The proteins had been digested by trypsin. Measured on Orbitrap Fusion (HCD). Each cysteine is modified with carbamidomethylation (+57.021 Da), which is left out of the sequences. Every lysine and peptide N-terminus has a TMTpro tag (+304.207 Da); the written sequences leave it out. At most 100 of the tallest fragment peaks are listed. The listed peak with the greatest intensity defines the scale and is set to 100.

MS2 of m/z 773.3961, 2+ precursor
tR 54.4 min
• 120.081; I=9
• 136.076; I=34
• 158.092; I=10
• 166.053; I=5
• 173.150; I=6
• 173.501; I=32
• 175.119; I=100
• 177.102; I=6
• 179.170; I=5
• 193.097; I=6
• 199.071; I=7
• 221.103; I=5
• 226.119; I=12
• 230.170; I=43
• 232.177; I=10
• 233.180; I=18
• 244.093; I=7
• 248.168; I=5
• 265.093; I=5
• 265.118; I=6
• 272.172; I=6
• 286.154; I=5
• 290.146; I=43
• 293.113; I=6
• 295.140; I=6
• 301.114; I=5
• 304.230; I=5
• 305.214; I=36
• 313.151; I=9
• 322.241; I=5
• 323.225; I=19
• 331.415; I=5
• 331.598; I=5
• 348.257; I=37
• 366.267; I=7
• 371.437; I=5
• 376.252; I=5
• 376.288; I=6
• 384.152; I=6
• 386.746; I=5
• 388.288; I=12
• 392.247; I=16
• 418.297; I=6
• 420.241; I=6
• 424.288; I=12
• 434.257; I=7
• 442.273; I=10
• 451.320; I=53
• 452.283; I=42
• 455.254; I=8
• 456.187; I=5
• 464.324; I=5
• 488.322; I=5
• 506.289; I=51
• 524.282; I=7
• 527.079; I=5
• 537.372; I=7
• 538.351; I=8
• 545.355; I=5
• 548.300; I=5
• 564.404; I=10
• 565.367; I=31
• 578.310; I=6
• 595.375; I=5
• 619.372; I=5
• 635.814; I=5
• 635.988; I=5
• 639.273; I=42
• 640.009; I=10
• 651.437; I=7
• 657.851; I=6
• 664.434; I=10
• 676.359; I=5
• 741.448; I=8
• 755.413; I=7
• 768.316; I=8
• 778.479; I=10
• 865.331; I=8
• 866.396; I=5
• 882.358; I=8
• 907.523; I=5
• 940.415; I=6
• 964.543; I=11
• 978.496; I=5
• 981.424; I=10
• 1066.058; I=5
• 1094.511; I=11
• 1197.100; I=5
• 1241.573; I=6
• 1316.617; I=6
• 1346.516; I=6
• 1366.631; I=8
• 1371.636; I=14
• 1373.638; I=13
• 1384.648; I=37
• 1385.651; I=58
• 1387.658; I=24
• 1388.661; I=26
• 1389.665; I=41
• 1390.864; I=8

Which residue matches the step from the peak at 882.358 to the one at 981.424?
Gap of 99.066 observed, consistent with residue mass 99.068 for valine (V).

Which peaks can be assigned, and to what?
120.081 is F immonium; 136.076 is Y immonium; 158.092 is y1-NH3; 175.119 is y1; 290.146 is y2; 301.114 is internal NEG; 305.214 is intact tag; 424.288 is a1; 452.283 is b1; 537.372 is a2; 565.367 is b2; 639.273 is y5; 664.434 is b3; 768.316 is y6; 778.479 is b4; 865.331 is y7-NH3; 882.358 is y7; 907.523 is b5; 964.543 is b6; 981.424 is y8; 1094.511 is y9

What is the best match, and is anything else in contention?
FLVNEGYEDR
Probability: 99%
Close rivals: none found

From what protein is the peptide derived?
N-acetyltaurine hydrolase (Pter, Q63530), residues 283 to 292.

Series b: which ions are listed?
b1, b2, b3, b4, b5 and b6.